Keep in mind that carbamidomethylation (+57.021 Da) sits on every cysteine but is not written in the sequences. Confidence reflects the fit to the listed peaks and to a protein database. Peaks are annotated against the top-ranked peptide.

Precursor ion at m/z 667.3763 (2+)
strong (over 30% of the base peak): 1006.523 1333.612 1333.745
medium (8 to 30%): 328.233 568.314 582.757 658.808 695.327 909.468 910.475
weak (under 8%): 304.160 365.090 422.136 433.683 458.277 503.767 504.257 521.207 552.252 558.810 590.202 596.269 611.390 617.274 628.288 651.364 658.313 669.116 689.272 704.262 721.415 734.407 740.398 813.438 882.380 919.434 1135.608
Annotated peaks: 304.160 [y2], 596.269 [y4], 695.327 [y5], 909.468 [y7], 1006.523 [y8], 503.767 [y8 2+], 328.233 [b3], 558.810 [y9-H2O 2+], 1333.745 [p], 910.475 [y7 M+1]
First choice: AKKPTLVYEER (prob. 99%)
Modified residues: none
Theoretical neutral mass: 1332.7402 Da
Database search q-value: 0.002
Measured neutral mass: 1332.738 Da
Order taken from the database: A1-K3, T5-L6, Y8-E9, E10-R11

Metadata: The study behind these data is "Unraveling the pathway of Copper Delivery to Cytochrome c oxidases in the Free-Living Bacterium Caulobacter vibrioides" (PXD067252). Organism(s): Caulobacter vibrioides NA1000. Sample conditions: strain: NA1000; material: whole cells. Enzymatic digestion was performed using trypsin. The instrument was timsTOF Pro.